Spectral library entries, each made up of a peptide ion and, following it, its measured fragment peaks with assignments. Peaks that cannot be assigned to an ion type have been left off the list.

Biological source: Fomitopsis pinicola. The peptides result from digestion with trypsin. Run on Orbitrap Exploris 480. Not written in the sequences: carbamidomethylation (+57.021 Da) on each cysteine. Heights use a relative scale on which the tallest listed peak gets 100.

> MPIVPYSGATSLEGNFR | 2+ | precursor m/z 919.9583
136.076 : 12 <Imm-Y>
175.119 : 22 <y1+>
324.178 : 7 <b3-H2O+>
342.185 : 49 <b3+>
413.259 : 11 <a4+>
441.254 : 15 <b4+>
493.251 : 12 <y4+>
699.842 : 5 <y13++>
923.459 : 6 <y8+>
1051.519 : 9 <y10+>
1138.553 : 11 <y11+>
1301.619 : 8 <y12+>
1398.669 : 100 <y13+>
1497.748 : 10 <y14+>
Match confidence: very strong

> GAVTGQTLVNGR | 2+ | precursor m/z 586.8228
173.129 : 26 <VT-CO internal>
175.118 : 22 <y1+>
183.113 : 31 <VT-H2O internal>
201.124 : 45 <VT internal>
228.134 : 28 <b3+>
230.114 : 32 <QT internal>
329.184 : 15 <b4+>
445.254 : 28 <y4+>
558.332 : 17 <y5+>
659.381 : 44 <y6+>
711.376 : 22 <b8-NH3+>
787.446 : 22 <y7+>
844.469 : 94 <y8+>
945.514 : 100 <y9+>
Match confidence: very strong

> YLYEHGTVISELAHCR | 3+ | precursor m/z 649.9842
136.076 : 100 <Imm-Y>
175.120 : 20 <y1+>
249.161 : 61 <a2+>
267.112 : 17 <EH internal>
277.155 : 33 <b2+>
335.150 : 15 <y2+>
472.211 : 30 <y3+>
543.248 : 41 <y4+>
656.331 : 26 <y5+>
681.352 : 17 <y12-H2O++>
690.345 : 19 <y12++>
864.378 : 20 <b7+>
872.411 : 52 <y7+>
963.461 : 31 <b8+>
985.507 : 21 <y8+>
Match confidence: very strong